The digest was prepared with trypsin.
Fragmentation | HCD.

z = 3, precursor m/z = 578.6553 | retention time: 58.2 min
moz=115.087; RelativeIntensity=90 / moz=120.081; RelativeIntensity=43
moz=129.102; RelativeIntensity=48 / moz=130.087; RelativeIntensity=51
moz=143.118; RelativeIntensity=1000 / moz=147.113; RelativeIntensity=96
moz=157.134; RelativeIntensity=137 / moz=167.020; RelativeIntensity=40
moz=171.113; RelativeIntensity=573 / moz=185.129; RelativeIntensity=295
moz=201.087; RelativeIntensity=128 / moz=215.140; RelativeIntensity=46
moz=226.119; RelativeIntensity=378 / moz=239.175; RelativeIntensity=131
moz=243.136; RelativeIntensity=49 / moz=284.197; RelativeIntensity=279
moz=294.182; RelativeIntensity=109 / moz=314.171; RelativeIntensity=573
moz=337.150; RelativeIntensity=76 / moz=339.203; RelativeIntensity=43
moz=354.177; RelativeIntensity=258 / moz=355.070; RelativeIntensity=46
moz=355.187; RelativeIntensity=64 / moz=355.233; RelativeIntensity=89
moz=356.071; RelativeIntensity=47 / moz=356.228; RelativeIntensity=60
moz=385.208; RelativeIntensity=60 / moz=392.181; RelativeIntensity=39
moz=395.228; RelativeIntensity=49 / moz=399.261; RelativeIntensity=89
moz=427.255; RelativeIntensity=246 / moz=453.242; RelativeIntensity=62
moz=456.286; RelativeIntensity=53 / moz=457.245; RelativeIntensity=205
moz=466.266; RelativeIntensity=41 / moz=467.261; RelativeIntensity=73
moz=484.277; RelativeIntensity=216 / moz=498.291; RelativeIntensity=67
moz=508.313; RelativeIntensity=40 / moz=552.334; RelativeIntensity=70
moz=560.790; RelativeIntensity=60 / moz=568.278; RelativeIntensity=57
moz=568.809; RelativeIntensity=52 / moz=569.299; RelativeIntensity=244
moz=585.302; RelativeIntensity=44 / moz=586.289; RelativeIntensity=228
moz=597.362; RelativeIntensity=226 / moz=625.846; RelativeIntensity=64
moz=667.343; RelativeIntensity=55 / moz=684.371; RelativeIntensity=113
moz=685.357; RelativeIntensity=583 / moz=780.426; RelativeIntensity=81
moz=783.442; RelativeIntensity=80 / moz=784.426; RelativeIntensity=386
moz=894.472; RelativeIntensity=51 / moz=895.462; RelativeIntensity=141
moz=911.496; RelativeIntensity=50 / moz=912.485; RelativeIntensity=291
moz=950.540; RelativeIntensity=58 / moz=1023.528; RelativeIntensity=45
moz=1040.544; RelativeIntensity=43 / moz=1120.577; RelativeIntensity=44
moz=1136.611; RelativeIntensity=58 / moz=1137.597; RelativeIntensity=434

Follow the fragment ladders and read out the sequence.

With m/z 578.6553 and charge 3+, the precursor has a neutral mass of 1732.944 Da.

Stepping through the y ions from the C-terminus, beginning from water plus a proton (19.018):
y1 147.113: +128.095 = K
y2 294.182: +147.069 = F
y3 457.245: +163.063 = Y
y4 586.289: +129.044 = perhaps E
y5 685.357: +99.068 = V
y6 784.426: +99.069 = V
y7 912.485: +128.059 = Q
y8 1040.544: +128.059 = Q
y9 1137.597: +97.053 = P
Subtract the last y ion from the whole peptide (MH+): 596.35 = an unassigned stretch

From the N-terminus, the b series, with one proton (1.007) as its origin:
b2 171.113: +170.106 = a gap that fits A + V, or G + L/I (order open)
b3 284.197: +113.084 = L/I
b4 355.233: +71.036 = A
b5 484.277: +129.044 = E
b6 597.362: +113.085 = L/I
b? 950.540: +353.178 = an unassigned stretch

That gives (170.106 Da)LAELPQQVV(129.044 Da)YFK; these steps do not settle the rest. Any L could be I.

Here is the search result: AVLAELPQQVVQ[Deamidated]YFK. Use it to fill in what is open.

AV weighs 170.106, for the gap of 170.106.
Q[Deamidated] weighs 129.043, for the gap of 129.044.
Total: 1732.940 Da calculated, 1732.944 Da from the precursor.

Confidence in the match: high, 99%
Labelled peaks:
mz,ion
147.113,y1
294.182,y2
457.245,y3
586.289,y4
685.357,y5
784.426,y6
912.485,y7
1040.544,y8
1137.597,y9
569.299,y9(2+)
625.846,y10(2+)
171.113,b2
284.197,b3
355.233,b4
484.277,b5
597.362,b6
950.540,b9
129.102,y1-H2O
130.087,y1-NH3
568.278,y4-H2O
895.462,y7-NH3
1120.577,y9-NH3
560.790,y9-NH3(2+)
466.266,b5-H2O
143.118,a2
456.286,a5
157.134,internal LA-CO
185.129,internal LA
201.087,internal AE
215.140,internal EL-CO
226.119,internal PQ
243.136,internal EL
314.171,internal LAE
339.203,internal LPQ
354.177,internal PQQ
392.181,internal VQ[Deamidated]Y
427.255,internal LAEL
467.261,internal LPQQ
120.081,Imm-F